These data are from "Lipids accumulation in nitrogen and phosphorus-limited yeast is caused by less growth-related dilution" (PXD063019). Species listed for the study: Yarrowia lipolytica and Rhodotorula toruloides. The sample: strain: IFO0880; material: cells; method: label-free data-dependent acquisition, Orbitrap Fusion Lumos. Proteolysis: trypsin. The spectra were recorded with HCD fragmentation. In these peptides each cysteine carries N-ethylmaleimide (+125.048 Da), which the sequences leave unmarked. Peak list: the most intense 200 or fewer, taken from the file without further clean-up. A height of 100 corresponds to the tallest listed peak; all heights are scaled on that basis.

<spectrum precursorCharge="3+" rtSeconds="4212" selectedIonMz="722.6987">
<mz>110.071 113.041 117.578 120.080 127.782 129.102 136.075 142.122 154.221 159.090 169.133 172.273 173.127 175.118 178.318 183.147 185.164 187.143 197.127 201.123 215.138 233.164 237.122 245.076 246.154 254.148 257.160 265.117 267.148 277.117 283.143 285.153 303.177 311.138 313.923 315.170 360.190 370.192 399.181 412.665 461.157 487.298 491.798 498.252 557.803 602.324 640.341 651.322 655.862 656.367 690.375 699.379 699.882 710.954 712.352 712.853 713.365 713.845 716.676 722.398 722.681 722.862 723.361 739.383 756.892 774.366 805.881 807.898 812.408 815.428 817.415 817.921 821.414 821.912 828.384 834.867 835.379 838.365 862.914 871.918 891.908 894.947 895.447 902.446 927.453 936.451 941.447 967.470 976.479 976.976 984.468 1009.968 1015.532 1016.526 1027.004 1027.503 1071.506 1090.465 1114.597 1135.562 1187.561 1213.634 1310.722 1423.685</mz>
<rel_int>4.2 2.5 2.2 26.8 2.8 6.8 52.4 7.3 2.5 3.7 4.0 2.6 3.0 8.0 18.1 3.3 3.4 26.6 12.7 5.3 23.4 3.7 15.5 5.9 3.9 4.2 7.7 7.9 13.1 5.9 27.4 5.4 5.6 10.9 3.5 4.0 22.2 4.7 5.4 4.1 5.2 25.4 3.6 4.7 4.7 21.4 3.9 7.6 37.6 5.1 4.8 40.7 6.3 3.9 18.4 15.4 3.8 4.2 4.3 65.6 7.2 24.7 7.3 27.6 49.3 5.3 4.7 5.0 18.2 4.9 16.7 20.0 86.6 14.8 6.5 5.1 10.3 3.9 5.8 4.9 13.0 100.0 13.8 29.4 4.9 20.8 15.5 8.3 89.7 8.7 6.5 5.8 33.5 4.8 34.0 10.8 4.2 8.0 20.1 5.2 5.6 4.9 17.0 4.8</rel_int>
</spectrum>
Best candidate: ITYFEDSPVVLYHDQIAR
Estimated confidence: firm
Alternatives: -
Calculated monoisotopic mass: 2165.0793 Da; Explained intensity: 67%; Cleavages seen: 15 of 17; Neutral mass: 2165.074 Da; Order taken from the database: P8-V9, Q15-I16
Assigned peaks: 894.947 (y15++) | 976.479 (y16++) | 821.414 (y14++) | 136.075 (immonium Y) | 756.892 (y13++) | 699.379 (y12++) | 655.862 (y11++) | 1027.004 (y17++) | 1015.532 (y8) | 902.446 (y7) | 739.383 (y6) | 283.143 (internal YF-CO) | 120.080 (immonium F) | 187.143 (a2) | 487.298 (y4) | 215.138 (b2) | 360.190 (b3-H2O) | 602.324 (y5) | 1114.597 (y9) | 812.408 (y14-H2O++) | 1310.722 (y11) | 237.122 (internal TY-CO) | 821.912 (y14++ isotope) | 895.447 (y15++ isotope) | 197.127 (b2-H2O) | 311.138 (internal YF) | 1027.503 (y17++ isotope) | 976.976 (y16++ isotope) | 967.470 (y16-H2O++) | 175.118 (y1) | 265.117 (internal TY) | 651.322 (y16+++) | 699.882 (y12++ isotope) | 277.117 (internal FE) | 245.076 (internal ED) | 656.367 (y11++ isotope) | 690.375 (y12-H2O++) | 557.803 (y9++) | 370.192 (y6++) | 110.071 (immonium H) | 246.154 (y2) | 838.365 (b7-H2O)